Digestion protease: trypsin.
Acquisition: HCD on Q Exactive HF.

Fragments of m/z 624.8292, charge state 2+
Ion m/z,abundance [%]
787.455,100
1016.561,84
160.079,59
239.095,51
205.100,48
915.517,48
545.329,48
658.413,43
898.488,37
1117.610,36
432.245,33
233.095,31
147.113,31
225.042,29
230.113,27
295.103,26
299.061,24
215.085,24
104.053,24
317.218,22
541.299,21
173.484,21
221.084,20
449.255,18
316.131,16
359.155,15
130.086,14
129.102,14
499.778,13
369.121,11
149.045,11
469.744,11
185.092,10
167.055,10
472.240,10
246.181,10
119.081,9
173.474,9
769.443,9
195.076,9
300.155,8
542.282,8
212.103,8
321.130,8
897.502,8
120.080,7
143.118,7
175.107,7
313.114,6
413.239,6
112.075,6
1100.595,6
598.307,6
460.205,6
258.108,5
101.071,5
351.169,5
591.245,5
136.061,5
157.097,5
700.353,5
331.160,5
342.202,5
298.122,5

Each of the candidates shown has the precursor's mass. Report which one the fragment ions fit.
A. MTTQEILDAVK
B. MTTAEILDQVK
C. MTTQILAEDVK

Option A: MTTQEILDAVK. Per candidate, the matched b and y ions number 12 for A, 6 for B and 7 for C.

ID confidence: confident
Fragment ions: 101.071 is Q immonium, 104.053 is M immonium, 129.102 is y1-H2O, 130.086 is y1-NH3, 147.113 is y1, 205.100 is a2, 212.103 is int TQ-H2O, 215.085 is b2-H2O, 230.113 is int TQ, 233.095 is b2, 246.181 is y2, 258.108 is int QE, 300.155 is int LDA, 316.131 is b3-H2O, 317.218 is y3, 331.160 is int TTQ, 342.202 is int ILD, 359.155 is int TQE, 413.239 is int ILDA, 432.245 is y4, 449.255 is y8-H2O²⁺, 460.205 is int TTQE, 472.240 is int TQEI, 499.778 is y9-H2O²⁺, 545.329 is y5, 591.245 is b5, 658.413 is y6, 769.443 is y7-H2O, 787.455 is y7, 897.502 is y8-H2O, 898.488 is y8-NH3, 915.517 is y8, 1016.561 is y9, 1117.610 is y10